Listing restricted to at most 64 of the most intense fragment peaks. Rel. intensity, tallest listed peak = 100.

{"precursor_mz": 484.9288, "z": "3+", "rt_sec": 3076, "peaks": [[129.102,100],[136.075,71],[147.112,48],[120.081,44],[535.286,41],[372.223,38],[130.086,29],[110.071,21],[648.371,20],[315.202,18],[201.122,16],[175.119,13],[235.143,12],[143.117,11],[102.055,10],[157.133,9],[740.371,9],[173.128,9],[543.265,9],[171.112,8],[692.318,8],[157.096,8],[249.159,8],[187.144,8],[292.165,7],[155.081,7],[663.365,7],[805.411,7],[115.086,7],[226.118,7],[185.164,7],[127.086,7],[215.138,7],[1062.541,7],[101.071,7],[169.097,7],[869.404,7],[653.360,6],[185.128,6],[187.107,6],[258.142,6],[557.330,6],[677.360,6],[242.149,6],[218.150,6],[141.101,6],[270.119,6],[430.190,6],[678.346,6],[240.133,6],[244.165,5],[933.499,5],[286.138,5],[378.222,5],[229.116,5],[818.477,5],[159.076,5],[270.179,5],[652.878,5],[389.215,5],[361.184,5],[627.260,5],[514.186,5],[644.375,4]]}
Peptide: VYKEN[Deamidated]GILYGPAK [high]
Modified residues: deamidation on N5 | Chemical formula: C68H105N15O20 | Monoisotopic mass: 1451.7660 Da | Precursor error: -1.0 ppm | Share of listed intensity explained: 66% | Residues whose order the peaks leave open: Y2-K3
Fragment matches:
147.112 → y1
218.150 → y2
315.202 → y3
372.223 → y4
535.286 → y5
648.371 → y6
818.477 → y8
933.499 → y9
1062.541 → y10
677.360 → y12²⁺
692.318 → b6
805.411 → b7
129.102 → y1-H2O
130.086 → y1-NH3
201.122 → y2-NH3
235.143 → a2
127.086 → internal GP-CO
141.101 → internal PA-CO
143.117 → internal GI-CO
155.081 → internal GP
169.097 → internal PA
171.112 → internal GI
226.118 → internal GPA
240.133 → internal KE-H2O
258.142 → internal KE
286.138 → internal N[Deamidated]GI
292.165 → internal YK
430.190 → internal KEN[Deamidated]G
102.055 → imm. E
136.075 → imm. Y

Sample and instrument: Conditions of this sample: organism: Homo sapiens; material: dental calculus (archaeological). Digestion of the proteins employed trypsin. Instrument used: Q Exactive Plus. Fragmentation used: HCD.